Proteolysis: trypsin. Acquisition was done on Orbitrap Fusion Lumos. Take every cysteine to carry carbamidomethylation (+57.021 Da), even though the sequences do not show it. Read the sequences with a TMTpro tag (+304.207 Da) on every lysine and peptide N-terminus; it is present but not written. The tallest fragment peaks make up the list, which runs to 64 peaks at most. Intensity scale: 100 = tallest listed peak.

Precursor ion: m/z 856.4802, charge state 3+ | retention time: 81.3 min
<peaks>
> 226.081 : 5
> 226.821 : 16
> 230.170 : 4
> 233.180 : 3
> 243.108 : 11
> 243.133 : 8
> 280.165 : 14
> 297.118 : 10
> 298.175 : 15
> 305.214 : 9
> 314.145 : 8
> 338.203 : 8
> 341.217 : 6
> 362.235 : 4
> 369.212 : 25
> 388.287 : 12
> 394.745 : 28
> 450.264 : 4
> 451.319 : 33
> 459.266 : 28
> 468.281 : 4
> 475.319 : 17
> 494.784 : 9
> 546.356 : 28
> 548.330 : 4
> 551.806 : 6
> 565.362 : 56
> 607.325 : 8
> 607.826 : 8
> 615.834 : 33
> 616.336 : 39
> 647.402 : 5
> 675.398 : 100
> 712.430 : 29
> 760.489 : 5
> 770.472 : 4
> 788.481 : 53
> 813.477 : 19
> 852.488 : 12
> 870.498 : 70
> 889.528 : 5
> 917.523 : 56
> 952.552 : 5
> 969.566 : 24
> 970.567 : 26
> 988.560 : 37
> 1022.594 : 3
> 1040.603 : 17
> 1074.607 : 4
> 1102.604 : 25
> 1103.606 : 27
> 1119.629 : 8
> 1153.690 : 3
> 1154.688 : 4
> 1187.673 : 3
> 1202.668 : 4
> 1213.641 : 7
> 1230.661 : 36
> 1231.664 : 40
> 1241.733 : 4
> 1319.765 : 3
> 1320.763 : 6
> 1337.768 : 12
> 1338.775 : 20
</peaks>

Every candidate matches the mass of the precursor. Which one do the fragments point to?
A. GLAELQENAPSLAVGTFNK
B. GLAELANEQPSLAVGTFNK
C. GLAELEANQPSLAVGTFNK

(C)
Matched b and y ions by option: 16 for A, 17 for B and 19 for C.

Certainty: almost certain, 99%
Identified fragments:
451.32 y1
565.36 y2
712.43 y3
813.48 y4
870.50 y5
969.57 y6
1040.60 y7
1153.69 y8
1337.77 y10
1103.61 y18(2+)
362.24 b1
475.32 b2
546.36 b3
675.40 b4
788.48 b5
917.52 b6
988.56 b7
1102.60 b8
1230.66 b9
548.33 y2-NH3
852.49 y5-H2O
1022.59 y7-H2O
1319.77 y10-H2O
770.47 b5-H2O
1213.64 b9-NH3
647.40 a4
760.49 a5
889.53 a6
1074.61 a8
1202.67 a9
243.11 internal NQ
243.13 internal EL
280.17 internal PSL-H2O
298.18 internal PSL
314.15 internal ANQ
341.22 internal LAVG
369.21 internal PSLA
468.28 internal PSLAV
305.21 tag ion
970.57 y6+i
1154.69 y8+i
1231.66 b9+i
1338.78 y10+i